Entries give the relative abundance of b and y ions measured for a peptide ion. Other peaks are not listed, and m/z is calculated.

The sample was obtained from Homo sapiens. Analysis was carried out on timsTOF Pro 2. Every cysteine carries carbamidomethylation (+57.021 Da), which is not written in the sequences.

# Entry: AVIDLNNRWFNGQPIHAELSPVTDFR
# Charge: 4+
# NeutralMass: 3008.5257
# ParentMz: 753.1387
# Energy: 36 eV
319.169,"53" = y5++
322.187,"100" = y2+
399.224,"40" = b4+
538.262,"37" = y4+
636.323,"77" = y11++
692.865,"19" = y12++
734.383,"68" = y6+
741.391,"71" = y13++
821.415,"84" = y7+
890.952,"79" = y16++
934.499,"45" = y8+
1063.542,"66" = y9+
1134.579,"65" = y10+

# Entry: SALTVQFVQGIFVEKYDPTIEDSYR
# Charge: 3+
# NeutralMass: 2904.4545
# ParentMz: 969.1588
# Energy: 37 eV
272.160,"47" = b3+
373.208,"48" = b4+
425.214,"100" = y3+
472.277,"30" = b5+
490.738,"38" = y8++
600.335,"39" = b6+
747.404,"20" = b7+
782.368,"30" = y6+
846.472,"9" = b8+
881.420,"69" = y14++
883.416,"22" = y7+
963.504,"58" = b17++
966.473,"28" = y16++
980.468,"46" = y8+
1030.502,"58" = y17++
1031.552,"19" = b10+
1080.036,"55" = y18++
1144.636,"9" = b11+
1153.571,"42" = y19++
1217.600,"55" = y20++
1258.559,"39" = y10+
1267.134,"58" = y21++
1317.658,"42" = y22++

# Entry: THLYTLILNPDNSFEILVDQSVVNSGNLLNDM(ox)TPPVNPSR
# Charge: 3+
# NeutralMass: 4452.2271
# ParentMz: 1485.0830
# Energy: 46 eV
473.247,"55" = y4+
669.368,"21" = y6+
766.421,"60" = y7+
955.561,"100" = b8+
1128.058,"92" = y21++
1129.531,"47" = y10+
1185.571,"92" = y22++
1235.106,"47" = y23++
1243.574,"74" = y11+
1281.684,"23" = b11+
1291.648,"79" = y24++
1306.684,"26" = b23++
1605.838,"53" = b29++

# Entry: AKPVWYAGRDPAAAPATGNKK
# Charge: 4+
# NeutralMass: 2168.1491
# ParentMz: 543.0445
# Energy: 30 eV
358.208,"50" = y7++
389.251,"24" = y3+
515.285,"38" = b9++
547.320,"48" = y5+
582.340,"12" = b5+
618.357,"11" = y6+
621.325,"27" = b11++
656.844,"28" = b12++
692.362,"45" = b13++
715.410,"100" = y7+
727.881,"47" = b14++
745.403,"21" = b6+
794.416,"29" = y16++
887.455,"63" = y17++
936.989,"26" = y18++
1012.029,"15" = b20++
1025.574,"54" = y11+
1140.601,"51" = y12+

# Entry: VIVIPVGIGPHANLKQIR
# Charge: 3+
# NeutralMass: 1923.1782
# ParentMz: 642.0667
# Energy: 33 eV
213.160,"57" = b2+
312.228,"64" = b3+
416.262,"25" = y3+
425.312,"26" = b4+
490.293,"31" = y8++
538.820,"65" = y9++
544.357,"11" = y4+
567.331,"79" = y10++
623.873,"25" = y11++
652.383,"75" = y12++
657.441,"40" = y5+
701.917,"38" = y13++
750.444,"100" = y14++
771.484,"45" = y6+
806.986,"29" = y15++
842.521,"42" = y7+
856.520,"52" = y16++
1076.632,"46" = y9+
1133.654,"42" = y10+
1303.759,"33" = y12+
1402.828,"34" = y13+

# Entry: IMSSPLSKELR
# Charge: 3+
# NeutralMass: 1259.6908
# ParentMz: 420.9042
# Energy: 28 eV
288.203,"37" = y2+
316.690,"41" = y5++
373.232,"38" = y6++
417.246,"9" = y3+
421.758,"53" = y7++
465.274,"49" = y8++
508.790,"79" = y9++
545.341,"47" = y4+
632.373,"100" = y5+
745.457,"37" = y6+
842.509,"58" = y7+
929.541,"33" = y8+
1016.573,"39" = y9+

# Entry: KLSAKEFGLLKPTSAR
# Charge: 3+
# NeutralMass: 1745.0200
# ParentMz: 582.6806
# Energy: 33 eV
531.289,"22" = y5+
659.383,"48" = y6+
673.893,"88" = y12++
752.928,"100" = y14++
772.468,"14" = y7+
804.461,"15" = b7+
861.483,"33" = b8+
942.573,"14" = y9+
974.567,"19" = b9+
1087.651,"15" = b10+
1218.684,"37" = y11+

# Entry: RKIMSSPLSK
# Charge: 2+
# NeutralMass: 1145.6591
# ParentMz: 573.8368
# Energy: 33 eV
234.145,"100" = y2+
444.282,"13" = y4+
529.328,"27" = b4+
618.346,"70" = y6+
703.392,"53" = b6+
862.470,"50" = y8+
913.529,"24" = b8+
990.565,"24" = y9+
1000.561,"28" = b9+

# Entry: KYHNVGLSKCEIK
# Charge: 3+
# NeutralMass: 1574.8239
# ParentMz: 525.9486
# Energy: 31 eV
260.197,"25" = y2+
272.137,"14" = b4++
275.139,"25" = y4++
292.166,"18" = b2+
321.672,"22" = b5++
339.186,"26" = y5++
350.182,"51" = b6++
382.702,"39" = y6++
389.239,"41" = y3+
429.224,"54" = b3+
450.240,"7" = b8++
467.755,"34" = y8++
514.288,"17" = b9++
517.289,"32" = y9++
543.267,"36" = b4+
549.270,"100" = y4+
574.311,"16" = y10++
594.303,"41" = b10++
642.336,"34" = b5+
642.840,"66" = y11++
677.365,"49" = y5+
699.357,"14" = b6+
715.366,"8" = b12++
724.372,"45" = y12++
764.397,"91" = y6+
812.441,"8" = b7+
877.481,"14" = y7+
899.473,"8" = b8+
934.503,"63" = y8+
1033.571,"27" = y9+
1147.614,"28" = y10+

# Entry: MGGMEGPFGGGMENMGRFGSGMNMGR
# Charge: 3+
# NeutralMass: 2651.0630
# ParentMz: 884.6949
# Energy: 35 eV
246.091,"58" = b3+
377.131,"33" = b4+
506.174,"26" = b5+
556.758,"46" = y10++
563.195,"65" = b6+
585.269,"27" = y11++
665.286,"64" = y6+
772.332,"58" = y14++
807.316,"53" = b8+
864.338,"38" = b9+
921.359,"29" = b10+
923.384,"13" = y18++
996.918,"100" = y19++
1045.445,"25" = y20++
1073.956,"51" = y21++
1112.509,"27" = y10+
1138.477,"38" = y22++
1145.452,"35" = b23++